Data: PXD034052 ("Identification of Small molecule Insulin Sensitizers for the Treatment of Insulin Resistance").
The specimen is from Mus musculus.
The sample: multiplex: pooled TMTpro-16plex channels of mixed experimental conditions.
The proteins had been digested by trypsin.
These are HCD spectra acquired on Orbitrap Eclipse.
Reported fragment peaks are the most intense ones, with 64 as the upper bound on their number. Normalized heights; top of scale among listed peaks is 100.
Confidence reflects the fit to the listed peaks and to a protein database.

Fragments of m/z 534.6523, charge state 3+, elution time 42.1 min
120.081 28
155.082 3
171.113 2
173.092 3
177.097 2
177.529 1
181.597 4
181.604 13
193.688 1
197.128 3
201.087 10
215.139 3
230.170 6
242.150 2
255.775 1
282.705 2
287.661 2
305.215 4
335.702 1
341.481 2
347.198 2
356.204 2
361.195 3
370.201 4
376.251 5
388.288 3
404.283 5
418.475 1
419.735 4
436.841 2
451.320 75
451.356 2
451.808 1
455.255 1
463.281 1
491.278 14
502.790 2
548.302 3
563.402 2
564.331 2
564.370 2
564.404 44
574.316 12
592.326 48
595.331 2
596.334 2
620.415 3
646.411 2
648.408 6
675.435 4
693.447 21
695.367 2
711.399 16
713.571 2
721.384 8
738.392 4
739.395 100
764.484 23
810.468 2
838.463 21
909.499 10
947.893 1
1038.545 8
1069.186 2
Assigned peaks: 451.320 y1 +K[TMTpro], 564.404 y2 +L, 282.705 y2^2, 693.447 y3 +E, 764.484 y4 +A, 376.251 b1 +[TMTpro]-A, 491.278 b2 +N[Deamidated], 592.326 b3 +T, 739.395 b4 +F, 838.463 b5 +V, 909.499 b6 +A, 1038.545 b7 +E, 675.435 y3-H2O, 574.316 b3-H2O, 721.384 b4-H2O, 463.281 a2, 564.331 a3, 711.399 a4, 810.468 a5, 171.113 internal-VA, 173.092 internal-AE-CO, 201.087 internal-AE, 120.081 immonium F, 305.215 cleaved tag
Call: [TMTpro]-AN[Deamidated]TFVAELK[TMTpro]
How sure: 99%
Could also be: none close
PTMs: a TMTpro tag on the N-terminus, deamidation on N2 and a TMTpro tag on K9; Mass error: +1.8 ppm; Matched intensity: 81%; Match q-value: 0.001; From protein: Malate dehydrogenase, mitochondrial (Mdh2, P08249); Position in protein: 177-185; Precursor neutral mass: 1600.935 Da; Order not shown by the fragments: none